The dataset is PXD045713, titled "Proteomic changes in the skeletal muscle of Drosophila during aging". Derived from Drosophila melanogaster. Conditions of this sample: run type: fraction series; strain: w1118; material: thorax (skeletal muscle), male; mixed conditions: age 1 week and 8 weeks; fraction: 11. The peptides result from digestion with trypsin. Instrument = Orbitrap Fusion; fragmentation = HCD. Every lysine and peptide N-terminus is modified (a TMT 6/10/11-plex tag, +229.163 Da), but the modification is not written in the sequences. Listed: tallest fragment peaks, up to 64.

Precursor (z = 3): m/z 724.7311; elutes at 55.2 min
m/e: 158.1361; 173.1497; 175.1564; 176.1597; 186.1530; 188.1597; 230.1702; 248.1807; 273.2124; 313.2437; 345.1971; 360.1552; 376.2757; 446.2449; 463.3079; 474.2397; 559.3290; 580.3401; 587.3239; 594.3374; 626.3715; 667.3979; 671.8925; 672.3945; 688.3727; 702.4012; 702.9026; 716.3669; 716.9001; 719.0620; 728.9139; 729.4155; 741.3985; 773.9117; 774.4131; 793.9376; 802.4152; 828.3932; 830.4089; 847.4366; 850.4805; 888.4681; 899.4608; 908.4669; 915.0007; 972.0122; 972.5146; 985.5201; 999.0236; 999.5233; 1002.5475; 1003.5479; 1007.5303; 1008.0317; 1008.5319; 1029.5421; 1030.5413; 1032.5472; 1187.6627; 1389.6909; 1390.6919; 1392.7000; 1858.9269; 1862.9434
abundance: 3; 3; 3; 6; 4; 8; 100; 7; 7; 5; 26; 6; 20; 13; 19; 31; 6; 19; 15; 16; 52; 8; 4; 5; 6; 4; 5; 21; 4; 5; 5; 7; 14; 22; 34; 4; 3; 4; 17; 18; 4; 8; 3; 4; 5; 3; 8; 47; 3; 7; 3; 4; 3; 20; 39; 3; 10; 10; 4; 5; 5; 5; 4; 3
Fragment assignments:
- y1 +K, 376.28
- y2 +S, 463.31
- y3 +Y, 626.37
- y4 +D, 741.40
- y5 +F, 888.47
- y6 +P, 985.52
- y7^2 +K, 671.89
- y8^2 +N, 728.91
- b1 +D, 345.20
- b2 +E, 474.24
- b3 +L, 587.32
- b4 +E, 716.37
- b5 +N, 830.41
- b6 +K, 1187.66
- b6^2, 594.34
- b9^2 +PFD, 773.91
- a2, 446.24
- a3, 559.33
- a4, 688.37
- a5, 802.42
- precursor-NH3^3, 719.06
- internal-PFD, 360.16
- whole tag, 230.17
- y7^2 13C, 672.39
- y8^2 13C, 729.42
- b9^2 13C, 774.41
Call: DELENKPFDYSK (firm)
Modifications: only the fixed ones
Bond coverage: 11 of 11
Protein's organism: Drosophila melanogaster